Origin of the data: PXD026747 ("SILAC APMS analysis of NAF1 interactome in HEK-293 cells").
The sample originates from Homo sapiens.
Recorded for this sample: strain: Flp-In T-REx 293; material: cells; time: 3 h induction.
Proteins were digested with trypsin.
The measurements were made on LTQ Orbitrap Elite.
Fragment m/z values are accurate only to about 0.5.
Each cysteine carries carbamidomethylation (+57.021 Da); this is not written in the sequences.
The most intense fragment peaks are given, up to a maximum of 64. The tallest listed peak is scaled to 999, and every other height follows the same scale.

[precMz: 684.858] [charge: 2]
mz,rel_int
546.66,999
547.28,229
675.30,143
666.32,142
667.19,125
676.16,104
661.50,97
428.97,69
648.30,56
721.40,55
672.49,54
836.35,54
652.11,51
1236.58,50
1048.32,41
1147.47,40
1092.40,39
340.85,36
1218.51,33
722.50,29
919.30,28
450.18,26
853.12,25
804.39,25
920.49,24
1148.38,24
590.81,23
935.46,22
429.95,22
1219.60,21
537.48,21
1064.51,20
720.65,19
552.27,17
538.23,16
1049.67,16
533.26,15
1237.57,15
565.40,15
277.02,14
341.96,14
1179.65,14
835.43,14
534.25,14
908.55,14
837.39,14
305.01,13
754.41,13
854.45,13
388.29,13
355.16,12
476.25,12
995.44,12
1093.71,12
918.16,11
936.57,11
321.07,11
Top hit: K[Label:2H(4)]GDEVDGVDEVAK[Label:2H(4)] (prob. 0.99)
Modifications: a SILAC label on K1 and a SILAC label on K13 | Molecular formula: C56H85[2H]8N15O24 | Intensity explained: 24% | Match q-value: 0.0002 | Stretches of unproven order: G2-D3, G7-V8, A12-K13
Fragment annotation:
* 450.18 = y4+
* 721.40 = y7+
* 836.35 = y8+
* 935.46 = y9+
* 1064.51 = y10+
* 1236.58 = y12+
* 648.30 = b6+
* 804.39 = b8+
* 919.30 = b9+
* 1048.32 = b10+
* 1147.47 = b11+
* 547.28 = y5-H2O+
* 722.50 = y7+ iso1
* 837.39 = y8+ iso1
* 936.57 = y9+ iso1
* 1148.38 = b11+ iso1
* 1237.57 = y12+ iso1